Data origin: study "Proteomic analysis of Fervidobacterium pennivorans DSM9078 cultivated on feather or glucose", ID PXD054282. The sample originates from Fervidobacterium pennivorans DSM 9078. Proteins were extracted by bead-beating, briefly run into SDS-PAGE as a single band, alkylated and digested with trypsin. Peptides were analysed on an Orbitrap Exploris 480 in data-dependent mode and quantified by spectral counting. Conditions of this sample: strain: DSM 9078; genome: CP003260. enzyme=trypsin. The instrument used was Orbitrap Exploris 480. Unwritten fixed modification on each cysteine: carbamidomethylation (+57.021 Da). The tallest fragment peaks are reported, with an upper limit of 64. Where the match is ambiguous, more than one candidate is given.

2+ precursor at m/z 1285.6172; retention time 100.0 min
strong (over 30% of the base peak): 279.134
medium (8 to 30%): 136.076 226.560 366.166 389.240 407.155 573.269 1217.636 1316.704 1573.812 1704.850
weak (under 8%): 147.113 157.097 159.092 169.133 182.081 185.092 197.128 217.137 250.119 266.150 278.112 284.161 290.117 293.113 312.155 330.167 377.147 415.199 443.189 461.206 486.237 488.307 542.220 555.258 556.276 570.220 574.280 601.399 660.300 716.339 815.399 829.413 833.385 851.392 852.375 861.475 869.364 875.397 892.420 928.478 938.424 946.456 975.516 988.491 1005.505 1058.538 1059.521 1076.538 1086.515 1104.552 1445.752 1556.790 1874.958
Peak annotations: y1+ at 182.081; y2+ at 279.134; y3+ at 366.166; y8+ at 851.392; y9+ at 938.424; b4+ at 461.206; b8+ at 892.420; b9+ at 1005.505; b10+ at 1076.538; y8-H2O+ at 833.385; b4-H2O+ at 443.189; b5-H2O+ at 556.276; b8-NH3+ at 875.397; b10-H2O+ at 1058.538; b10-NH3+ at 1059.521; a2+ at 217.137; int(SP-CO) at 157.097; int(PV-CO) at 169.133; int(SP) at 185.092; int(PV) at 197.128; int(SPV-H2O) at 266.150; int(SPV) at 284.161; int(SMA) at 290.117; int(IDT-H2O) at 312.155; int(IDT) at 330.167; int(SMAS) at 377.147; int(PVSM) at 415.199; int(PVSMA) at 486.237; int(PVSMAS) at 573.269; imm(Y) at 136.076; imm(W) at 159.092
Peptide: MIDTLFNGLAIEQWSPVSMASPY (90%)
Calculated mass: 2569.2233 Da | Error: -1.3 ppm | Cleavages seen: 9 of 22 | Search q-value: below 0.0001 | Organism: Fervidobacterium pennivorans | Precursor neutral mass: 2569.220 Da